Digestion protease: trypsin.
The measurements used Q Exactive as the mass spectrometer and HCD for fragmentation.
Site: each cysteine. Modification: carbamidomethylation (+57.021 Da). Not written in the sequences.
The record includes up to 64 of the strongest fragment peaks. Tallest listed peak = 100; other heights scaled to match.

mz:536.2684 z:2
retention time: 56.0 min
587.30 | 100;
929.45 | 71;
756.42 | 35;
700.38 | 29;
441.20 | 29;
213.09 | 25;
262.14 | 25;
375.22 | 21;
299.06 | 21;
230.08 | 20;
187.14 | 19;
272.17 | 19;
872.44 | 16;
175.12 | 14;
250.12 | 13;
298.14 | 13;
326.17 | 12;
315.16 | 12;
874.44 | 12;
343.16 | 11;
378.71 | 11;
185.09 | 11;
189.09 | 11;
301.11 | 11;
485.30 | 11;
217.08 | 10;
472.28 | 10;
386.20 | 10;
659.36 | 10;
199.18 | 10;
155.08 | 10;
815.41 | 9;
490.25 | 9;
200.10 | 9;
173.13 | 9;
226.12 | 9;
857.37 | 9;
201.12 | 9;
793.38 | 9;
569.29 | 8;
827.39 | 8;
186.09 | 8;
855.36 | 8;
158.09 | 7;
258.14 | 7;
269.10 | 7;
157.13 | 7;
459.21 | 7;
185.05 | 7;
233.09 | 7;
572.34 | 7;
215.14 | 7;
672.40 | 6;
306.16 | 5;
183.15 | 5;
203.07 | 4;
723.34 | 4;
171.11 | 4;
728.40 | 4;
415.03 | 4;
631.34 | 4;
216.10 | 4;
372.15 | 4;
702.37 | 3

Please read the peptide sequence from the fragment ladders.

Precursor record: m/z 536.2684 | charge 2+ | neutral mass 1070.522 Da.

Beginning at water plus a proton (19.018), read the y ions from the C-terminus:
y2 262.14: +243.12 = a gap (could be D + K, or R + S, in either order)
y3 375.22: +113.08 = L/I
y4 490.25: +115.03 = D
y5 587.30: +97.05 = P
y6 700.38: +113.08 = L/I
y7 815.41: +115.03 = D
y8 872.44: +57.03 = G
y9 929.45: +57.01 = G
Last y ion to MH+: 142.08 = a gap consistent with A + A

The b ladder begins at 1.007 (a proton) and is read from the N-terminus:
b 200.10: +199.09 = a gap (could be A + Q, in either order)
b 372.15: +172.05 = a gap (could be D + G, in either order)

These singly charged ions give only part of the sequence: [gap 142.08]GGDLPDL[gap 243.12]. Any L could be I.

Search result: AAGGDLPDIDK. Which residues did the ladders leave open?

142.08: AA, 142.074 by calculation
243.12: DK, 243.122 by calculation
Whole peptide: calculated 1070.524 Da, measured 1070.522.

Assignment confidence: almost certain, 99%
Labelled peaks: 262.14 (y2), 375.22 (y3), 490.25 (y4), 587.30 (y5), 700.38 (y6), 815.41 (y7), 872.44 (y8), 929.45 (y9), 200.10 (b3), 372.15 (b5), 569.29 (y5-H2O), 186.09 (int. AGG), 230.08 (int. GGD), 301.11 (int. AGGD), 326.17 (int. DLP), 343.16 (int. GGDL), 441.20 (int. DLPD)